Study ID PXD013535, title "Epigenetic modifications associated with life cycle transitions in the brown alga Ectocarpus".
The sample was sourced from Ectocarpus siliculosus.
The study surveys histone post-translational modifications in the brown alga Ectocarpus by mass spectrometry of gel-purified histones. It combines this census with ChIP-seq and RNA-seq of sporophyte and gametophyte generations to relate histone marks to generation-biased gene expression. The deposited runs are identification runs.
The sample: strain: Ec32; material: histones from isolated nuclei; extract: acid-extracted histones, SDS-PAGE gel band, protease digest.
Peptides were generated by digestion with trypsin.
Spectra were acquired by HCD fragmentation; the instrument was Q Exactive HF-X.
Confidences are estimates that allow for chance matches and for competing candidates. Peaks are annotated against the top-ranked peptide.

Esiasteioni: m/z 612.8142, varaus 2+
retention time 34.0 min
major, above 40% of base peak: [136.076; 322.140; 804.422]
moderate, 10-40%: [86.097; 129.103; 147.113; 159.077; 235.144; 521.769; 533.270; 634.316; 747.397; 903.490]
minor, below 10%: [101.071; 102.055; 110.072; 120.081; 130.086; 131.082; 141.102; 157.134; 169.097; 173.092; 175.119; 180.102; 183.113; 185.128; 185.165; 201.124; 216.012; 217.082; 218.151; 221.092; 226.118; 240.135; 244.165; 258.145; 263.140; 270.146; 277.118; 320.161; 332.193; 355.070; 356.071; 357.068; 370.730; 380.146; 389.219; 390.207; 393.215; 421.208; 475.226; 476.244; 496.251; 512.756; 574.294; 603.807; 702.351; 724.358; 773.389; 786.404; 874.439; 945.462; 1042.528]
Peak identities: 147.113 -> y1 | 332.193 -> y3 | 389.219 -> y4 | 476.244 -> y5 | 533.270 -> y6 | 634.316 -> y7 | 747.397 -> y8 | 804.422 -> y9 | 903.490 -> y10 | 159.077 -> b2 | 322.140 -> b3 | 421.208 -> b4 | 129.103 -> y1-18 | 130.086 -> y1-17 | 258.145 -> y2-17 | 786.404 -> y9-18 | 131.082 -> a2 | 393.215 -> a4 | 603.807 -> parent-18^2+ | 221.092 -> internal-GY | 235.144 -> internal-YV-28 | 263.140 -> internal-YV | 320.161 -> internal-GYV | 86.097 -> immonium L/I | 101.071 -> immonium Q | 136.076 -> immonium Y
Candidate peptides:
  TGYVGLTGSGGQK (prob. 99%)
Molecular formula: C52H85N15O19 | Calculated mass: 1223.6146 Da | Error: -0.6 ppm | Matched intensity: 69% | Cleavages seen: 10 of 12 | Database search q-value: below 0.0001 | Organism: Ectocarpus siliculosus | Order not shown by the fragments: T1-G2, G11-Q12